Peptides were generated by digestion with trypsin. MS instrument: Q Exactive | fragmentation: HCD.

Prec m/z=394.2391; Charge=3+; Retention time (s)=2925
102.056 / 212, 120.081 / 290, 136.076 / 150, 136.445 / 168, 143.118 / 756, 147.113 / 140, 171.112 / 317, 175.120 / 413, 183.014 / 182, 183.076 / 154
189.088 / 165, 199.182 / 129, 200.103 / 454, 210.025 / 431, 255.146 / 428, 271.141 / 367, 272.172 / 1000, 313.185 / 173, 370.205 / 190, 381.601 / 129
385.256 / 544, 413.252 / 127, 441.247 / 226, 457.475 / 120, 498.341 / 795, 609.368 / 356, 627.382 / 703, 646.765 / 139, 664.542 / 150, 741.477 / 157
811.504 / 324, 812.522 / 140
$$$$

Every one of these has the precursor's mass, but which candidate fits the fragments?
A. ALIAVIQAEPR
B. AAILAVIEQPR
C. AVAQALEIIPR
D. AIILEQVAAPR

Chosen: C (AVAQALEIIPR).

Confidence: very high
Peak identities: E immonium 102.056; a2 143.118; b2 171.112; y1 175.120; int AQ 200.103; y2-NH3 255.146; int AQA 271.141; y2 272.172; int QAL 313.185; b4 370.205; y3 385.256; a5 413.252; b5 441.247; y4 498.341; y5-H2O 609.368; y5 627.382; y7 811.504